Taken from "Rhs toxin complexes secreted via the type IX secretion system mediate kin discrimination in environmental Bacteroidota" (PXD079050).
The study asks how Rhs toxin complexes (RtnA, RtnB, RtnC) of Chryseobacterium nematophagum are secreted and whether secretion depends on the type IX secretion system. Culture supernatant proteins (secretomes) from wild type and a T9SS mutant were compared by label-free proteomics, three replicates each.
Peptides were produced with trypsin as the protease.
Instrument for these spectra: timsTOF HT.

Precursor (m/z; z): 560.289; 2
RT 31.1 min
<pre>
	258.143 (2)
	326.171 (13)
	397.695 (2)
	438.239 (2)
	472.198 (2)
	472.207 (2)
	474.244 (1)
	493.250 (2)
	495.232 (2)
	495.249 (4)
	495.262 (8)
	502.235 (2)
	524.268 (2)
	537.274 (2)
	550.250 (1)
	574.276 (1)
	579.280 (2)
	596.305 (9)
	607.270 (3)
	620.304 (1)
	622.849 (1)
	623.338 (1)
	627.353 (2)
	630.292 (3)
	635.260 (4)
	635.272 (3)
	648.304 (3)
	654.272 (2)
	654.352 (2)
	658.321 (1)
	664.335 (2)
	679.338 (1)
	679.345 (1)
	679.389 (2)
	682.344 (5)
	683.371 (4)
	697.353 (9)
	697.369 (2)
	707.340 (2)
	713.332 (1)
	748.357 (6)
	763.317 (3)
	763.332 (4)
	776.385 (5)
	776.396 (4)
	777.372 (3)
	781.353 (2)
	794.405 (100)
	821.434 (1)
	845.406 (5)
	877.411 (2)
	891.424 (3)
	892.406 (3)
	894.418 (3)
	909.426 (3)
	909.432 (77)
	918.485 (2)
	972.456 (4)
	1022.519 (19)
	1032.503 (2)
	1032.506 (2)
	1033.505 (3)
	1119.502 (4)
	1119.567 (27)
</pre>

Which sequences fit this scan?
PIDPTTGYQK
Confidence in the match: almost certain

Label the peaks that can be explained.
438.239 (y3+); 495.262 (y4+); 596.305 (y5+); 697.353 (y6+); 794.405 (y7+); 909.432 (y8+); 1022.519 (y9+); 326.171 (b3+); 524.268 (b5+); 682.344 (b7+); 845.406 (b8+); 258.143 (y2-NH3+); 579.280 (y5-NH3+); 679.338 (y6-H2O+); 776.396 (y7-H2O+); 777.372 (y7-NH3+); 891.424 (y8-H2O+); 892.406 (y8-NH3+); 664.335 (b7-H2O+); 654.352 (a7+); 1119.567 (precursor+); 648.304 (internal PTTGYQ)

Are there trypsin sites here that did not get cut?
No missed cleavages.

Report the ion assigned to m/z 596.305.
m/z 596.305 corresponds to y5+, i.e. the last 5 residues (TGYQK), charge 1+.

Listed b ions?
b3, b5, b7 and b8.

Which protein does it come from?
DUF4237 domain-containing protein (D1631_10830, A0A3M7TFN2), residues 196 to 205 (not unique: other genes encoding it, 1).